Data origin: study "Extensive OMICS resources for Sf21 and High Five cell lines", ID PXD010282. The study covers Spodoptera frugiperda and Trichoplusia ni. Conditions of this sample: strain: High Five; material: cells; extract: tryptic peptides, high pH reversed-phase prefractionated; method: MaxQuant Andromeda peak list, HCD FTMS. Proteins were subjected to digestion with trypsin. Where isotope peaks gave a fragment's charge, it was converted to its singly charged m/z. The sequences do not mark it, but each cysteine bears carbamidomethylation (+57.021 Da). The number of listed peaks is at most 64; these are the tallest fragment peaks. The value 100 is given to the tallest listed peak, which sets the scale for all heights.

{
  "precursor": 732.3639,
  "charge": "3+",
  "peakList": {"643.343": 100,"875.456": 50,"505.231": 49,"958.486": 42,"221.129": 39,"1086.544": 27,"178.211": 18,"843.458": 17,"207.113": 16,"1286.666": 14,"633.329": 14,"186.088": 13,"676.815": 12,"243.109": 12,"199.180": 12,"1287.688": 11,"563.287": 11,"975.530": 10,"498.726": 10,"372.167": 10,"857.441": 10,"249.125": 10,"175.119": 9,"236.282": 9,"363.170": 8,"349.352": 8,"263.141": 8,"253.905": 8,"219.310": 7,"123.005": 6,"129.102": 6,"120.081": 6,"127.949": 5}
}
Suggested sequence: AYHESALHSLQDTVPELER, 0.90
PTMs: none | Elemental formula: C95H147N27O33 | Calculated mass: 2194.0655 Da | Bond coverage: 8 of 18 | Neutral mass: 2194.070 Da
Fragment assignments: y(1) 175.119; y(5) 643.343; y(7) 843.458; y(8) 958.486; y(9) 1086.544; y(11) 1286.666; b(3) 372.167; b(9) 2+ 498.726; b(12) 2+ 676.815; a(2) 207.113